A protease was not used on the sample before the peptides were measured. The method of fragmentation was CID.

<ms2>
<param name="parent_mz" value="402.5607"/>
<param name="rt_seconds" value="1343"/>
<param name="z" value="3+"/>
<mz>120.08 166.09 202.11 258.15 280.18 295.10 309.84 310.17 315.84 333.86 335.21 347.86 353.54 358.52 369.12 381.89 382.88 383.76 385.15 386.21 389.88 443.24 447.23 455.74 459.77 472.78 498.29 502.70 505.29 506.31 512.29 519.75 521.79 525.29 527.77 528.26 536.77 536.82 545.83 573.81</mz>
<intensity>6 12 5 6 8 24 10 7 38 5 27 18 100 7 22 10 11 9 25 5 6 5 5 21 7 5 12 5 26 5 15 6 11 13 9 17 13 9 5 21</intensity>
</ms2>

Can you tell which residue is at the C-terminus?
Phenylalanine, written F.

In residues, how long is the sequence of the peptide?
Its length is 10 residues.

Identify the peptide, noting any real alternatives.
RMARANARLF (almost certain)

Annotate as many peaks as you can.
imm(F) (120.08), y1+ (166.09), b4++ (258.15), b7++ (386.21), b8-NH3++ (455.74), y8++ (459.77), y4+ (506.31), b9-NH3++ (512.29), y9++ (525.29)

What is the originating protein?
Large ribosomal subunit protein eL13 (RPL13, P26373), residues 183 to 192.

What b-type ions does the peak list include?
b4 and b7.

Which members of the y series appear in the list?
y1, y4, y8 and y9.

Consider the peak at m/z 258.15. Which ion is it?
The ion at m/z 258.15 is b4++, corresponding to the first 4 residues (RMAR), charge 2+.